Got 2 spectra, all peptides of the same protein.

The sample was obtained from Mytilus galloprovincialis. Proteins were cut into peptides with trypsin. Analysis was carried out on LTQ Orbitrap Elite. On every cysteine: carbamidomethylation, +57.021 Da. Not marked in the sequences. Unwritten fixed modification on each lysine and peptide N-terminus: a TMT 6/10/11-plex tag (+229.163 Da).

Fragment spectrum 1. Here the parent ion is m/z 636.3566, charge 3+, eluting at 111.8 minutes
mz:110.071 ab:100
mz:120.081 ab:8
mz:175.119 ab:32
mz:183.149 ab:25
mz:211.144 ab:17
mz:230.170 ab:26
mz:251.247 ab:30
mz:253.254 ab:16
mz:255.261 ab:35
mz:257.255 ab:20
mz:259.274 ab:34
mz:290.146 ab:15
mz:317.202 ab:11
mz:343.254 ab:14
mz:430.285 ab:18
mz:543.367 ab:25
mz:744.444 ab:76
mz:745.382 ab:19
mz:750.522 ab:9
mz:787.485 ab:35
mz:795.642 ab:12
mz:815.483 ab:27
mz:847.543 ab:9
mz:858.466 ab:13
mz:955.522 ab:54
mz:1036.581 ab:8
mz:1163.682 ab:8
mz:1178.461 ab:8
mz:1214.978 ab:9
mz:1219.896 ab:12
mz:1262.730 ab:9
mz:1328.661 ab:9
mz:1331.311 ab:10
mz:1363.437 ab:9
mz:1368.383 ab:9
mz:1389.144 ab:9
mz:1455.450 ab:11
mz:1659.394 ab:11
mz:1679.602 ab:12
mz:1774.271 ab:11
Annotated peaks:
imm H	110.07
b6	744.44
y8	955.52
a7	787.49
y1	175.12
b7	815.48
tag ion	230.17
b3	543.37
int. PI-CO	183.15
y6	745.38
b2	430.29
int. PI	211.14
y2	290.15
y7	858.47
b1	317.20
Peptide call: SLLSGGAHPILLNDDR (very high, 99%)

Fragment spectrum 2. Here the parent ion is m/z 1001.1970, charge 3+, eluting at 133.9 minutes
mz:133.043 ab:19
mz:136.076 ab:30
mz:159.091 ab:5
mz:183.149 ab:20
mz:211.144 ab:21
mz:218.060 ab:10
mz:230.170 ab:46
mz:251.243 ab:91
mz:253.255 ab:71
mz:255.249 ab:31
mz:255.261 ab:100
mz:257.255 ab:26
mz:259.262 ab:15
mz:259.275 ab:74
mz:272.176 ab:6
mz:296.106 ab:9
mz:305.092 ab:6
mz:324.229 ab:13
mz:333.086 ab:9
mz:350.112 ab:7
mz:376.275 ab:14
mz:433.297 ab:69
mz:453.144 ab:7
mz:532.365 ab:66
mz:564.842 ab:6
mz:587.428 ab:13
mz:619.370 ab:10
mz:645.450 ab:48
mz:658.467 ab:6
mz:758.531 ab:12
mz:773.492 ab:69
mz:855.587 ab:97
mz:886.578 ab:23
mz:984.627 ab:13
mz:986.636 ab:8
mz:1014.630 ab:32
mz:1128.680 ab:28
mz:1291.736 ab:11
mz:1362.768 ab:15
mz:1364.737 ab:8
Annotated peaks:
y6	855.59
b3	773.49
y2	433.30
y3	532.37
y4	645.45
tag ion	230.17
b5	1014.63
imm Y	136.08
b6	1128.68
b4	886.58
int. PL	211.14
int. PL-CO	183.15
imm C(cam)	133.04
b8	1362.77
y1	376.28
int. PLL	324.23
y7	984.63
b1	587.43
y5	758.53
b7	1291.74
int. GC	218.06
int. CDG	333.09
y10	1364.74
a5	986.64
int. CYE	453.14
b2	658.47
b6++	564.84
Peptide call: KADIQNYACDGCYEPLLVGK (very high, 99%)

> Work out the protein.
PFL domain-containing protein (MGAL_10B084225, A0A8B6H7L8).

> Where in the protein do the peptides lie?
SLLSGGAHPILLNDDR (351-366), KADIQNYACDGCYEPLLVGK (384-403).

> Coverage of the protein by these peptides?
Coverage: 36 of 827 residues, 4%.